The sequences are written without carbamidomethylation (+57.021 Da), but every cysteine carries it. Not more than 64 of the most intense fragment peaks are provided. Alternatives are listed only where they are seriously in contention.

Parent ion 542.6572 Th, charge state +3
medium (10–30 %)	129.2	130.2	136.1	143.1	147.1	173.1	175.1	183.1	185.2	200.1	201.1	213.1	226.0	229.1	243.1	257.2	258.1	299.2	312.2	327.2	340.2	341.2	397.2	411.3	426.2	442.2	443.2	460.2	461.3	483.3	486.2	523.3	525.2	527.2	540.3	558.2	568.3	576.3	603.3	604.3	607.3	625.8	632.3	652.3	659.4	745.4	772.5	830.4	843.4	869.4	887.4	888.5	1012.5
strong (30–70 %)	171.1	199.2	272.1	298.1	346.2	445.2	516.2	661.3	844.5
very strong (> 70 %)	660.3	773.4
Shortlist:
* VVVIVGATGGIGSAVAQK | 99%
Elemental formula: C72H128N20O22; Theoretical neutral mass: 1624.9512 Da; Protein: Short-chain dehydrogenase/reductase SDR (Tery_3927, Q10XR6); Neutral mass: 1624.950 Da
Fragment assignments: 147.1 -> y1, 346.2 -> y3, 445.2 -> y4, 516.2 -> y5, 603.3 -> y6, 660.3 -> y7, 773.4 -> y8, 830.4 -> y9, 887.4 -> y10, 199.2 -> b2, 298.1 -> b3, 411.3 -> b4, 257.2 -> y2-H2O, 258.1 -> y2-NH3, 171.1 -> a2, 661.3 -> y7 isotope

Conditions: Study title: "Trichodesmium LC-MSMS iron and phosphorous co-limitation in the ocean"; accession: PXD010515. This one is from Trichodesmium erythraeum IMS101. Experimental condition: strain: IMS101. Proteolysis was carried out with trypsin. Source instrument: Orbitrap Fusion. Fragment tolerance: 0.5 m/z.